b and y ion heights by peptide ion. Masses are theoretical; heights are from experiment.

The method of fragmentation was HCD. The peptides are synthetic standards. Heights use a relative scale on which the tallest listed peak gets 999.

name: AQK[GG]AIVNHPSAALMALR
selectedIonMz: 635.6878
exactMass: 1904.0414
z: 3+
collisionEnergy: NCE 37
peak_mz: [175.119, 200.103, 359.240, 442.241, 465.265, 490.281, 533.795, 603.365, 640.351, 674.402, 696.893, 732.411, 745.439, 832.471, 929.524, 1066.583, 1180.625, 1279.694]
intensity: [170, 80, 40, 80, 80, 60, 40, 80, 50, 90, 40, 90, 130, 230, 999, 90, 100, 50]
label: ["y1", "b2", "y3", "b3", "y9^2", "y4", "y10^2", "y5", "y12^2", "y6", "y13^2", "y14^2", "y7", "y8", "y9", "y10", "y11", "y12"]

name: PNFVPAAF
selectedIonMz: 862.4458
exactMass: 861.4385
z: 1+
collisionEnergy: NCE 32
peak_mz: [166.086, 212.103, 237.123, 308.160, 359.171, 405.213, 458.240, 504.282, 555.293, 697.367]
intensity: [30, 460, 50, 10, 999, 340, 160, 20, 20, 20]
label: ["y1", "b2", "y2", "y3", "b3", "y4", "b4", "y5", "b5", "b7"]

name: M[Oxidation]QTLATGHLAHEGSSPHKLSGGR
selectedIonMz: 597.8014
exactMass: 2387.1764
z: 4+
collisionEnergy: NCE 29
peak_mz: [276.101, 309.190, 376.194, 377.149, 426.246, 428.703, 450.229, 485.245, 489.278, 541.789, 557.289, 561.270, 576.296, 589.293, 606.310, 609.978, 617.373, 633.658, 671.352, 674.839, 705.035, 710.358, 747.721, 766.900, 835.430, 863.940, 914.464, 949.983, 969.482]
intensity: [307, 77, 77, 77, 115, 77, 77, 77, 230, 115, 154, 38, 192, 538, 115, 230, 77, 692, 692, 230, 999, 269, 38, 115, 38, 77, 77, 115, 38]
label: ["b2", "y6^2", "y4", "b3", "y8^2", "b8^2", "y13^3", "b9^2", "y5", "y11^2", "y16^3", "b5", "y17^3", "b11^2", "y12^2", "y18^3", "y6", "y19^3", "y20^3", "y13^2", "y21^3", "y14^2", "y22^3", "y15^2", "y16^2", "y17^2", "y18^2", "y19^2", "b9"]

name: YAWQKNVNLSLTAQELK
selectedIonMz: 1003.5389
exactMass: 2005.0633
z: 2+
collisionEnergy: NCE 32
peak_mz: [147.113, 235.108, 260.197, 389.239, 421.187, 502.751, 517.298, 549.246, 559.293, 588.335, 602.809, 677.341, 689.383, 709.875, 729.420, 791.383, 793.449, 802.467, 809.423, 873.944, 886.489, 889.499, 922.007, 1002.583, 1004.495, 1116.626, 1204.611, 1215.694, 1317.695, 1329.737, 1418.743, 1457.832, 1489.780, 1585.891, 1771.970]
intensity: [319, 375, 624, 319, 666, 28, 430, 402, 55, 597, 42, 139, 791, 69, 319, 347, 111, 389, 28, 55, 250, 833, 97, 375, 555, 888, 69, 472, 69, 999, 42, 624, 28, 97, 28]
label: ["y1", "b2", "y2", "y3", "b3", "b8^2", "y4", "b4", "b9^2", "y5", "b10^2", "b5", "y6", "b12^2", "y13^2", "b6", "y14^2", "y7", "b14^2", "b15^2", "y15^2", "y8", "y16^2", "y9", "b8", "y10", "b10", "y11", "b11", "y12", "b12", "y13", "b13", "y14", "y15"]

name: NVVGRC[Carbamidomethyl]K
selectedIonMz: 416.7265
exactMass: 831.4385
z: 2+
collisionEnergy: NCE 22
peak_mz: [214.119, 310.171, 313.187, 359.705, 520.266, 619.334, 718.403]
intensity: [380, 190, 70, 120, 280, 999, 20]
label: ["b2", "y5^2", "b3", "y6^2", "y4", "y5", "y6"]